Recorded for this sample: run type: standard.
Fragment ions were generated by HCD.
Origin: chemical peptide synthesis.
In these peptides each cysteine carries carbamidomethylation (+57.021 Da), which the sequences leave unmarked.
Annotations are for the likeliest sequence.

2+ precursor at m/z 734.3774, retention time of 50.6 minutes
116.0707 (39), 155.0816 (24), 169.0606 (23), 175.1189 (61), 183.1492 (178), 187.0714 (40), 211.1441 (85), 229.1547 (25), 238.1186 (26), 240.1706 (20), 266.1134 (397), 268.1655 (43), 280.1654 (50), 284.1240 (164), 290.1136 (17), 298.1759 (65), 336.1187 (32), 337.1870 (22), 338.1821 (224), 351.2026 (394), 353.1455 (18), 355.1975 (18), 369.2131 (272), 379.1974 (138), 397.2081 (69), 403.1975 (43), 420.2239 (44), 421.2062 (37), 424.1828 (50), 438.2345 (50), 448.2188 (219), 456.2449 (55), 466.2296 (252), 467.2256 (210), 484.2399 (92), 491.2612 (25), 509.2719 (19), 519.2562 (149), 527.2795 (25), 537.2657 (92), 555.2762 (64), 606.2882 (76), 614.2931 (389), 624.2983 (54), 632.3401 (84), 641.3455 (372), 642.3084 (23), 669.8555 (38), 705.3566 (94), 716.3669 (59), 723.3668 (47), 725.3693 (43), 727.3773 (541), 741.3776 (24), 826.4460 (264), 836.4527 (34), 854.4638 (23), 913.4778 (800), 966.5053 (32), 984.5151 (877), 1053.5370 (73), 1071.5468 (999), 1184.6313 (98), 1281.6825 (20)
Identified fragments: 1071.55 y_9 | 984.52 y_8 | 913.48 y_7 | 727.38 y_5 | 266.11 b_3-H2O | 614.29 y_4 | 641.35 y_11²⁺ | 369.21 a_4 | 826.45 y_6 | 466.23 b_5-H2O | 338.18 y_2 | 467.23 y_3 | 183.15 internal-PL-CO | 284.12 b_3 | 379.20 b_4-H2O | 1184.63 y_10 | 484.24 b_5 | 537.27 b_6-H2O | 211.14 internal-PL | 632.34 y_11-H2O²⁺ | 1053.54 y_9-H2O | 397.21 b_4 | 298.18 internal-PLS | 555.28 b_6 | 175.12 y_1 | 456.24 a_5 | 624.30 b_7-H2O | 280.17 internal-PLS-H2O | 723.37 b_8-H2O | 725.37 precursor-H2O²⁺ | 268.17 internal-GPL | 187.07 b_2 | 669.86 y_12²⁺ | 836.45 b_9-H2O | 966.51 y_8-H2O | 527.28 a_6 | 155.08 internal-GP | 741.38 b_8 | 642.31 b_7 | 854.46 b_9 | 169.06 b_2-H2O | 1281.68 y_11 | 355.20 internal-GPLS
Peptide: EGPLSASVLFEYR
Chance of being right: 0.99
Calculated monoisotopic mass: 1466.7405 Da
Precursor error: -0.2 ppm
Matched intensity: 84%
Cleavages seen: 12 of 12
Neutral mass: 1466.740 Da
Stretches of unproven order: none